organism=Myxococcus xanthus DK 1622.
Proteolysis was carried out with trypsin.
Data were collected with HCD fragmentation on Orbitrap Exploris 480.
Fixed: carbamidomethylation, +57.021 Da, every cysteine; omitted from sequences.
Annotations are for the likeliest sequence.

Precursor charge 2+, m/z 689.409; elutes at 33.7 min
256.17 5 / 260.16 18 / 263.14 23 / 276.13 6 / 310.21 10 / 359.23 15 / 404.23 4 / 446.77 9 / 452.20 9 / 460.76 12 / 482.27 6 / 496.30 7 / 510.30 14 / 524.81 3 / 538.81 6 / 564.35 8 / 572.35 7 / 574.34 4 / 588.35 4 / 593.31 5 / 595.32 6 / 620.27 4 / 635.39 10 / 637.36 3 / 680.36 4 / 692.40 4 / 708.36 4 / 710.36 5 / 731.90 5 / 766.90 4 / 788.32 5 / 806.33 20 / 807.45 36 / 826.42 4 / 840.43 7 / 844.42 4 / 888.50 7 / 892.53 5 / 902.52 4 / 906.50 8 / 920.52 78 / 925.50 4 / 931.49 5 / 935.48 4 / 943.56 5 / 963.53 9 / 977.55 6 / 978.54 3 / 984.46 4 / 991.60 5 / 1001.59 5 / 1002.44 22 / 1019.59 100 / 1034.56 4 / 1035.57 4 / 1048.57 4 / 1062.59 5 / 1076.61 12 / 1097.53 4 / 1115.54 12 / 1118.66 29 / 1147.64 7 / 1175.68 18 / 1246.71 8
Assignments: 256.17 int(VVG) | 260.16 y3+ | 359.23 y4+ | 404.23 b8++ | 460.76 b9++ | 510.30 b10++ | 564.35 b5+ | 588.35 b12++ | 635.39 b6+ | 692.40 b7+ | 807.45 b8+ | 892.53 a9+ | 902.52 b9-H2O+ | 920.52 b9+ | 1001.59 b10-H2O+ | 1019.59 b10+ | 1118.66 b11+ | 1147.64 y12-H2O+ | 1175.68 b12+ | 1246.71 b13+
Match: LVTLHAGDIVVGAL 0.99
Monoisotopic mass: 1376.8028 Da | Explained intensity: 56% | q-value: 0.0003 | Protein: DUF1611 domain-containing protein (MXAN_5109, Q1D260) | Measured neutral mass: 1376.803 Da | Order not fixed by the main ion series: L1-H5